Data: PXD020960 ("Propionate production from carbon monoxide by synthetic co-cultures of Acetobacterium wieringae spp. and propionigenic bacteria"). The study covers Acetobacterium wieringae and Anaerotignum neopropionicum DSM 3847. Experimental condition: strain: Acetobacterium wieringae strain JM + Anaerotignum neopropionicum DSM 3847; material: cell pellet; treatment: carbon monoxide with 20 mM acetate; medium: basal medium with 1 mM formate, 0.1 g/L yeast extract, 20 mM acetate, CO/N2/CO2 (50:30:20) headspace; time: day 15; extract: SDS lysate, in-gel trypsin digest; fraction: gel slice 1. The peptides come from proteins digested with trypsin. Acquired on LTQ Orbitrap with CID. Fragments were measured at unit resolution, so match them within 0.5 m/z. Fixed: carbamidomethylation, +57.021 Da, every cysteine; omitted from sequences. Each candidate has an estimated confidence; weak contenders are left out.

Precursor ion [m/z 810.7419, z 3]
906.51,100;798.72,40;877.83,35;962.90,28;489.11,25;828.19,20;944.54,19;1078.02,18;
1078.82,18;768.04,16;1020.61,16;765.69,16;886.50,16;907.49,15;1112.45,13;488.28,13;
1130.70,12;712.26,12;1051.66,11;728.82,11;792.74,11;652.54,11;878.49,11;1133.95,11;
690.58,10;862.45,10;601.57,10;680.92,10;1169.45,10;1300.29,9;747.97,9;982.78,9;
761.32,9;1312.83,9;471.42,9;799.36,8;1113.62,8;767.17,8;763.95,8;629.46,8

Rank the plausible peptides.
QFDDLGVELIGLSVDSLESHEK
ID confidence: high, 99%

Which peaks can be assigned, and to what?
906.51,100 [y17^2];798.72,40 [none];877.83,35 [y16^2];962.90,28 [none];489.11,25 [none];828.19,20 [none];944.54,19 [y8];1078.02,18 [b20^2 or y20^2];
1078.82,18 [none];768.04,16 [none];1020.61,16 [y19^2];765.69,16 [none];886.50,16 [b8-18];907.49,15 [none];1112.45,13 [none];488.28,13 [b4-18];
1130.70,12 [y10 or b10];712.26,12 [none];1051.66,11 [none];728.82,11 [none];792.74,11 [b15-18^2];652.54,11 [none];878.49,11 [none];1133.95,11 [none];
690.58,10 [none];862.45,10 [none];601.57,10 [none];680.92,10 [y19^3];1169.45,10 [none];1300.29,9 [none];747.97,9 [none];982.78,9 [none];
761.32,9 [none];1312.83,9 [none];471.42,9 [none];799.36,8 [none];1113.62,8 [none];767.17,8 [none];763.95,8 [y14^2];629.46,8 [y5]

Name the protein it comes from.
Peroxiredoxin (ahpC, A0A136WCW4, Anaerotignum neopropionicum), residues 58 to 79.

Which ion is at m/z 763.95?
m/z 763.95 corresponds to y14^2, i.e. the last 14 residues (LIGLSVDSLESHEK), charge 2+.